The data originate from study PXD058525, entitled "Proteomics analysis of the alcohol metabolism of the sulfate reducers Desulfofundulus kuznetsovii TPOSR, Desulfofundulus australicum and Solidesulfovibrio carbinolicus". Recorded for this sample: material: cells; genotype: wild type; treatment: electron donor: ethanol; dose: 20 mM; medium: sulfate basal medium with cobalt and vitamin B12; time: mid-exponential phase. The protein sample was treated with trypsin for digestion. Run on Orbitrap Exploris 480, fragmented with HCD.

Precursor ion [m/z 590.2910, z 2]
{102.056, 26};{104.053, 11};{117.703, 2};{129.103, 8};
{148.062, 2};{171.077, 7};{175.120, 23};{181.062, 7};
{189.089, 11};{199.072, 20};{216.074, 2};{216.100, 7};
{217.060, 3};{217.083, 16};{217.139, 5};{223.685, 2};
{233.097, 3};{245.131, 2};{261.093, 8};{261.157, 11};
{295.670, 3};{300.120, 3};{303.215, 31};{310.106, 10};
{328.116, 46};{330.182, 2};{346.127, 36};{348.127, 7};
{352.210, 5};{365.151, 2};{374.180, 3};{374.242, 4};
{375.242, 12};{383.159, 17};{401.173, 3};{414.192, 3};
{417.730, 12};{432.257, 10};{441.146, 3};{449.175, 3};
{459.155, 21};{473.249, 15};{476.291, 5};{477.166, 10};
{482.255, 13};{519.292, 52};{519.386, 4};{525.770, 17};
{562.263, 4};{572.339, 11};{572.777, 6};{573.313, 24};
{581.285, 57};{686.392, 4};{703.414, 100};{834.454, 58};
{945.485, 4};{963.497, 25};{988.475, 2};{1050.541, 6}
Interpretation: ESEMLASEKR (prob. 99%)
Modifications: none
Formula: C47H82N14O19S
Precursor mass error: +6.2 ppm
Backbone bonds with an ion: 9 of 9
Protein match: Ribonuclease Y (rny, A0A4P6HP30)
Residues: 108-117
Order not shown by the fragments: none
Peaks accounted for: 703.414 [y6]; 834.454 [y7]; 581.285 [p-H2O^2+]; 519.292 [y4]; 328.116 [b3-H2O]; 346.127 [b3]; 303.215 [y2]; 102.056 [a1]; 963.497 [y8]; 175.120 [y1]; 459.155 [b4-H2O]; 199.072 [b2-H2O]; 525.770 [y9^2+]; 217.083 [b2]; 473.249 [y8-H2O^2+]; 482.255 [y8^2+]; 417.730 [y7^2+]; 189.089 [a2]; 104.053 [imm M]; 477.166 [b4]; 432.257 [y3]; 261.093 [int. EM]; 348.127 [int. SEM]; 352.210 [y6^2+]; 217.139 [int. ML-CO]; 686.392 [y6-NH3]; 945.485 [y8-H2O]; 295.670 [y5^2+]; 449.175 [a4]; 233.097 [int. EM-CO]; 245.131 [int. ML]